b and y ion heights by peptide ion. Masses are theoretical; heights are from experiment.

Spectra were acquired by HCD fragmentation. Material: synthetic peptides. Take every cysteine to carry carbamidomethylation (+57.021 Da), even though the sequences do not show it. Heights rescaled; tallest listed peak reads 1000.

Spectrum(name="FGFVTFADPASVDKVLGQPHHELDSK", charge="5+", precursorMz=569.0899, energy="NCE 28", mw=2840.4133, peakList=[(147.113, 46, "y1"), (205.097, 42, "b2"), (234.145, 223, "y2"), (352.166, 142, "b3"), (451.234, 54, "b4"), (481.738, 57, "y8²⁺"), (552.282, 98, "b5"), (574.278, 178, "y10²⁺"), (596.979, 96, "y16³⁺"), (620.659, 124, "y17³⁺"), (630.820, 69, "y11²⁺"), (653.009, 1000, "y18³⁺"), (680.354, 66, "y12²⁺"), (691.352, 342, "y19³⁺"), (699.350, 88, "b6"), (715.031, 198, "y20³⁺"), (764.054, 56, "y21³⁺"), (801.915, 52, "y14²⁺"), (865.416, 40, "y7"), (894.966, 50, "y16²⁺")])

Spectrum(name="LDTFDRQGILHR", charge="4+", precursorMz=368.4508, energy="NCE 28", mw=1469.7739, peakList=[(156.593, 25, "y2²⁺"), (175.119, 177, "y1"), (213.135, 46, "y3²⁺"), (229.118, 53, "b2"), (269.677, 9, "y4²⁺"), (293.847, 3, "y7³⁺"), (298.187, 10, "y5²⁺"), (312.178, 162, "y2"), (330.166, 4, "b3"), (381.212, 49, "y9³⁺"), (414.895, 43, "y10³⁺"), (425.262, 321, "y3"), (432.895, 3, "b11³⁺"), (440.267, 174, "y7²⁺"), (453.237, 23, "y11³⁺"), (467.225, 4, "b8²⁺"), (497.781, 487, "y8²⁺"), (538.346, 30, "y4"), (571.315, 1000, "y9²⁺"), (580.309, 2, "b10²⁺"), (595.367, 52, "y5"), (621.839, 56, "y10²⁺"), (679.352, 32, "y11²⁺"), (723.426, 23, "y6"), (933.442, 19, "b8"), (1046.526, 3, "b9")])

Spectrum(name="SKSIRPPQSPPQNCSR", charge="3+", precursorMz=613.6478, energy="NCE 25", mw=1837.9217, peakList=[(175.119, 3, "y1"), (216.134, 193, "b2"), (303.166, 20, "b3"), (381.172, 7, "y6²⁺"), (416.250, 8, "b4"), (429.698, 196, "y7²⁺"), (447.761, 29, "b8²⁺"), (473.214, 29, "y8²⁺"), (491.277, 62, "b9²⁺"), (536.225, 8, "y4"), (539.804, 37, "b10²⁺"), (572.352, 40, "b5"), (585.770, 2, "y10²⁺"), (588.330, 5, "b11²⁺"), (634.296, 84, "y11²⁺"), (652.359, 5, "b12²⁺"), (664.283, 8, "y5"), (709.381, 3, "b13²⁺"), (712.347, 46, "y12²⁺"), (761.336, 54, "y6"), (768.889, 104, "y13²⁺"), (812.405, 1000, "y14²⁺"), (832.912, 3, "b15²⁺"), (858.389, 51, "y7"), (894.516, 19, "b8"), (945.421, 26, "y8"), (981.548, 56, "b9"), (1267.585, 3, "y11")])

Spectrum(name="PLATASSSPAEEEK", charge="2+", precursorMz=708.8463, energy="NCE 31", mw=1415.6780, peakList=[(147.113, 70, "y1"), (211.144, 1000, "b2"), (276.155, 102, "y2"), (282.181, 634, "b3"), (383.229, 224, "b4"), (405.198, 97, "y3"), (454.266, 107, "b5"), (534.241, 66, "y4"), (541.298, 47, "b6"), (568.259, 10, "y11²⁺"), (603.778, 4, "y12²⁺"), (605.278, 19, "y5"), (628.330, 21, "b7"), (702.330, 378, "y6"), (715.362, 25, "b8"), (789.362, 151, "y7"), (876.395, 198, "y8"), (883.452, 13, "b10"), (963.427, 444, "y9"), (1012.495, 15, "b11"), (1034.464, 322, "y10"), (1135.511, 355, "y11"), (1141.537, 14, "b12"), (1206.548, 537, "y12"), (1319.633, 80, "y13")])

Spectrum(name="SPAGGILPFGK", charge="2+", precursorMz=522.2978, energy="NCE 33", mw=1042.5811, peakList=[(147.113, 79, "y1"), (185.092, 595, "b2"), (204.134, 196, "y2"), (256.129, 321, "b3"), (281.173, 5, "y5²⁺"), (313.151, 95, "b4"), (351.203, 80, "y3"), (366.226, 3, "y7²⁺"), (370.172, 71, "b5"), (430.255, 90, "y9²⁺"), (448.255, 1000, "y4"), (478.782, 964, "y10²⁺"), (483.256, 114, "b6"), (561.340, 245, "y5"), (596.340, 82, "b7"), (674.424, 60, "y6"), (693.393, 10, "b8"), (731.445, 162, "y7"), (788.466, 567, "y8"), (840.461, 16, "b9"), (859.504, 509, "y9"), (897.483, 9, "b10"), (956.556, 11, "y10")])

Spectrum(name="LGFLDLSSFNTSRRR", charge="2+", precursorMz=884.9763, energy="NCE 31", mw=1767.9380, peakList=[(175.119, 1000, "y1"), (318.181, 64, "b3"), (331.220, 57, "y2"), (468.760, 21, "y7²⁺"), (487.321, 16, "y3"), (512.276, 25, "y8²⁺"), (546.292, 37, "b5"), (555.792, 20, "y9²⁺"), (612.334, 869, "y10²⁺"), (659.376, 18, "b6"), (675.401, 14, "y5"), (789.444, 25, "y6"), (797.920, 138, "b14²⁺"), (833.440, 38, "b8"), (1438.733, 40, "b13"), (1594.834, 180, "b14")])

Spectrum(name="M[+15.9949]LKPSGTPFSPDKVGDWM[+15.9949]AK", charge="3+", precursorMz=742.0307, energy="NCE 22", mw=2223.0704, peakList=[(147.113, 52, "y1"), (218.150, 50, "y2"), (261.127, 250, "b2"), (389.222, 117, "b3"), (414.718, 52, "b8²⁺"), (475.742, 89, "y8²⁺"), (531.768, 58, "b10²⁺"), (551.265, 286, "y4"), (581.782, 232, "y10²⁺"), (625.298, 129, "y11²⁺"), (701.855, 63, "b13²⁺"), (723.313, 245, "y6"), (731.376, 125, "b7"), (747.358, 148, "y13²⁺"), (751.390, 158, "b14²⁺"), (797.882, 35, "y14²⁺"), (822.381, 126, "y7"), (837.414, 381, "b16²⁺"), (918.435, 1000, "y17²⁺"), (982.483, 73, "y18²⁺"), (1003.971, 62, "b18²⁺"), (1039.490, 100, "b19²⁺"), (1062.529, 152, "b10"), (1162.556, 135, "y10"), (1249.588, 29, "y11"), (1274.609, 39, "b12")])

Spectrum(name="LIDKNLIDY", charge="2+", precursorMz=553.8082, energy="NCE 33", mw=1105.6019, peakList=[(182.081, 1000, "y1"), (227.175, 277, "b2"), (297.108, 942, "y2"), (342.202, 91, "b3"), (349.216, 12, "b6²⁺"), (410.192, 29, "y3"), (463.271, 10, "b8²⁺"), (470.297, 101, "b4"), (584.340, 590, "b5"), (637.319, 11, "y5"), (697.424, 543, "b6"), (765.414, 27, "y6"), (810.508, 120, "b7"), (880.441, 232, "y7"), (925.535, 83, "b8"), (993.525, 42, "y8")])

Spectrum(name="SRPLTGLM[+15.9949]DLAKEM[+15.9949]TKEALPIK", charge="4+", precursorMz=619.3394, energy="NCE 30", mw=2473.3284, peakList=[(147.113, 656, "y1"), (244.140, 263, "b2"), (260.197, 53, "y2"), (306.677, 80, "b6²⁺"), (357.250, 396, "y3"), (363.219, 216, "b7²⁺"), (399.758, 28, "y7²⁺"), (436.737, 215, "b8²⁺"), (454.277, 141, "b4"), (470.334, 45, "y4"), (494.250, 270, "b9²⁺"), (496.622, 144, "y13³⁺"), (523.799, 55, "y9²⁺"), (534.964, 68, "y14³⁺"), (541.371, 104, "y5"), (550.792, 147, "b10²⁺"), (555.325, 191, "b5"), (583.976, 306, "y15³⁺"), (586.311, 76, "b11²⁺"), (588.321, 127, "y10²⁺"), (612.346, 1000, "b6"), (621.670, 94, "y16³⁺"), (640.678, 107, "y17³⁺"), (645.329, 50, "b17³⁺"), (652.368, 216, "y11²⁺"), (669.008, 76, "b18³⁺"), (670.413, 272, "y6"), (687.887, 712, "y12²⁺"), (706.703, 214, "b19³⁺"), (714.879, 89, "b13²⁺"), (725.430, 667, "b7"), (739.054, 196, "b20³⁺"), (744.429, 344, "y13²⁺"), (776.748, 197, "b21³⁺"), (788.397, 94, "b14²⁺"), (801.942, 676, "y14²⁺"), (872.466, 99, "b8"), (875.460, 386, "y15²⁺"), (987.493, 299, "b9"), (1059.550, 53, "b19²⁺"), (1171.614, 37, "b11")])

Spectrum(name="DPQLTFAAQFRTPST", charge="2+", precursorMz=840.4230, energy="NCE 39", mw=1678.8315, peakList=[(120.066, 14, "y1"), (207.098, 59, "y2"), (213.087, 312, "b2"), (304.150, 245, "y3"), (341.146, 1000, "b3"), (405.198, 125, "y4"), (454.230, 200, "b4"), (454.235, 200, "y8²⁺"), (555.277, 92, "b5"), (561.299, 172, "y5"), (563.288, 24, "y10²⁺"), (702.346, 14, "b6"), (708.367, 220, "y6"), (773.383, 14, "b7"), (836.426, 178, "y7"), (844.420, 15, "b8"), (907.463, 373, "y8"), (978.500, 429, "y9"), (1125.569, 505, "y10"), (1226.616, 556, "y11"), (1339.700, 197, "y12"), (1467.759, 46, "y13")])

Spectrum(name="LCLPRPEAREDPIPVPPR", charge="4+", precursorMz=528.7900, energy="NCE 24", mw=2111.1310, peakList=[(175.119, 34, "y1"), (185.116, 28, "y3²⁺"), (272.172, 20, "y2"), (274.122, 270, "b2"), (283.176, 584, "y5²⁺"), (369.224, 413, "y3"), (387.206, 42, "b3"), (446.559, 542, "b11³⁺"), (468.293, 54, "y4"), (478.910, 214, "b12³⁺"), (484.259, 23, "b4"), (510.280, 74, "y9²⁺"), (516.605, 535, "b13³⁺"), (548.956, 74, "b14³⁺"), (565.346, 982, "y5"), (575.985, 437, "y15³⁺"), (581.979, 36, "b15³⁺"), (613.679, 899, "y16³⁺"), (623.849, 77, "y11²⁺"), (667.023, 520, "y17³⁺"), (669.335, 249, "b11²⁺"), (717.862, 667, "b12²⁺"), (736.896, 50, "y13²⁺"), (737.413, 25, "b6"), (774.404, 1000, "b13²⁺"), (775.482, 214, "y7"), (872.464, 25, "b15²⁺")])

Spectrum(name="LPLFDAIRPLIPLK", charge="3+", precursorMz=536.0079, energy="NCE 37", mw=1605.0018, peakList=[(147.113, 560, "y1"), (211.144, 813, "b2"), (260.197, 182, "y2"), (324.228, 52, "b3"), (340.739, 4, "y6²⁺"), (357.250, 1000, "y3"), (418.789, 4, "y7²⁺"), (463.777, 61, "b8²⁺"), (470.334, 38, "y4"), (471.297, 5, "b4"), (475.331, 12, "y8²⁺"), (510.850, 130, "y9²⁺"), (512.303, 331, "b9²⁺"), (568.364, 97, "y10²⁺"), (568.845, 332, "b10²⁺"), (583.418, 2, "y5"), (625.387, 25, "b11²⁺"), (641.898, 459, "y11²⁺"), (657.361, 17, "b6"), (673.913, 6, "b12²⁺"), (680.471, 48, "y6"), (698.440, 288, "y12²⁺"), (746.966, 57, "y13²⁺"), (836.572, 37, "y7"), (926.546, 401, "b8"), (949.656, 29, "y8"), (1020.693, 51, "y9"), (1023.599, 91, "b9"), (1135.720, 79, "y10"), (1136.683, 311, "b10"), (1249.767, 54, "b11"), (1282.788, 72, "y11"), (1346.819, 12, "b12"), (1395.872, 14, "y12")])